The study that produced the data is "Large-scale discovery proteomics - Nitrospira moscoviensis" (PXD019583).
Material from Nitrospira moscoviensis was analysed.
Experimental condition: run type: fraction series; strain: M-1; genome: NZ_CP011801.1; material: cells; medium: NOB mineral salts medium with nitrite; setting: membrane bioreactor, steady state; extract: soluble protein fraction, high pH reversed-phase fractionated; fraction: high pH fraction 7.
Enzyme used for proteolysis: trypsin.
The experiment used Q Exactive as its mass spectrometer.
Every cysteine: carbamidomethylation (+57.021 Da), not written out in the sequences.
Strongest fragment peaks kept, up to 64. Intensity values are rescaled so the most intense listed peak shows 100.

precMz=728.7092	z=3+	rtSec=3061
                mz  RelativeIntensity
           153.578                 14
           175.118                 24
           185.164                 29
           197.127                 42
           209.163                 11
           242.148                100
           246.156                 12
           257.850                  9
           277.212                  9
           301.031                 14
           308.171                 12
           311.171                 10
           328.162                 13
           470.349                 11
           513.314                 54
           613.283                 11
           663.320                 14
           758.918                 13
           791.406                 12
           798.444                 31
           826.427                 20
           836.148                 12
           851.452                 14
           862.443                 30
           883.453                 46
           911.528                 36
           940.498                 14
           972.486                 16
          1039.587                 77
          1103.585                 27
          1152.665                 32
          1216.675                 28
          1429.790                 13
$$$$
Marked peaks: 175.118 (y1), 246.156 (y2), 513.314 (y5), 862.443 (y8), 1103.585 (y10), 1216.675 (y11), 242.148 (b3), 798.444 (y8-CH4SO), 911.528 (y9-CH4SO), 1039.587 (y10-CH4SO), 1152.665 (y11-CH4SO), 308.171 (int(GHI))
Best match: AAVLNASM(ox)GHIQITTM(ox)PAVAR
Match confidence: strong
Mods: oxidation on M8 and oxidation on M16
Molecular formula: C92H158N28O29S2
Intensity explained: 57%
Backbone bonds with an ion: 7 of 20
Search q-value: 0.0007
Protein match: GYD family protein (NITMOv2_0430, A0A0K2G7B1)
Order not fixed by the main ion series: A1-V3, L4-H10, Q12-I13, T14-M16, P17-V19